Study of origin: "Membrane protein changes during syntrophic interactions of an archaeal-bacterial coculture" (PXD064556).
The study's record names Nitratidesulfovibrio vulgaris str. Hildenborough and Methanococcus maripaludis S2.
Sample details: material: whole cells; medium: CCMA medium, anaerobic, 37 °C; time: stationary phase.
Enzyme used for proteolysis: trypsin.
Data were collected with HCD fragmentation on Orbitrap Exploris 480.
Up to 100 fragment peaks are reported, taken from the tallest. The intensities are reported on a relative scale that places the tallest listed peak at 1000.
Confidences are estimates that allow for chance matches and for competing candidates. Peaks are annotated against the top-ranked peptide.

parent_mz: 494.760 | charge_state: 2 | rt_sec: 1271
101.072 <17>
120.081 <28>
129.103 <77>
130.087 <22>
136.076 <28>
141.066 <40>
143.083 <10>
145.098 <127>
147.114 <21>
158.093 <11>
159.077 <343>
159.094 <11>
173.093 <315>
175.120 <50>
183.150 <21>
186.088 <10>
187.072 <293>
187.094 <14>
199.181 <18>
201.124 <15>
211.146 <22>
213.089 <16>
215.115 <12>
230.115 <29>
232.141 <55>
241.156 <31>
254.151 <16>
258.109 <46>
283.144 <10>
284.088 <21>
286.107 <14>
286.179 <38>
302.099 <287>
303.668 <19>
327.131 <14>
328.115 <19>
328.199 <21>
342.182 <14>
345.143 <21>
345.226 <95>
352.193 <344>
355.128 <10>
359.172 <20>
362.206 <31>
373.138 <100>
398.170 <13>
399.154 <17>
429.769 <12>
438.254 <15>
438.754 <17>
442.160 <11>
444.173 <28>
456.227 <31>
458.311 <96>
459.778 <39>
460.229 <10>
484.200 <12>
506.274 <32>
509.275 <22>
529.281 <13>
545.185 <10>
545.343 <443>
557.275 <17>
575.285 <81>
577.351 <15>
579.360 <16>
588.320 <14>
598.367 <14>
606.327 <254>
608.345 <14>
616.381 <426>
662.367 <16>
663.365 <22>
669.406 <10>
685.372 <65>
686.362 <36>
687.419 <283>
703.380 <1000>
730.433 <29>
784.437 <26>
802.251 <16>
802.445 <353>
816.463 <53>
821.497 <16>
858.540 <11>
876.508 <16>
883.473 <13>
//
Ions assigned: 175.120 y(1) +R; 232.141 y(2) +G; 345.226 y(3) +I; 458.311 y(4) +I; 545.343 y(5) +S; 616.381 y(6) +A; 687.419 y(7) +A; 802.445 y(8) +D; 187.072 b(2) +DA; 302.099 b(3) +D; 373.138 b(4) +A; 444.173 b(5) +A; 158.093 y(1)-NH3; 215.115 y(2)-NH3; 328.199 y(3)-NH3; 598.367 y(6)-H2O; 669.406 y(7)-H2O; 784.437 y(8)-H2O; 284.088 b(3)-H2O; 355.128 b(4)-H2O; 159.077 a(2); 345.143 a(4); 143.083 int. AA; 201.124 int. SI; 230.115 int. AAS; 258.109 int. ADA
Candidate sequences:
1. DADAASIIGR - 99%
Explained intensity: 48%; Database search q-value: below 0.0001; From protein: Chaperone protein HtpG (htpG, Q728G0); Species: Nitratidesulfovibrio vulgaris; Precursor neutral mass: 987.505 Da; Residues the ladder does not order: D1-A2
Probably co-isolated: TAIPPFNTK, 2+, precursor 494.78. Ions: 147.114 y(1); 173.093 b(2); 286.179 b(3); 362.206 y(3); 509.275 y(4); 606.327 y(5); 703.380 y(6); 816.463 y(7)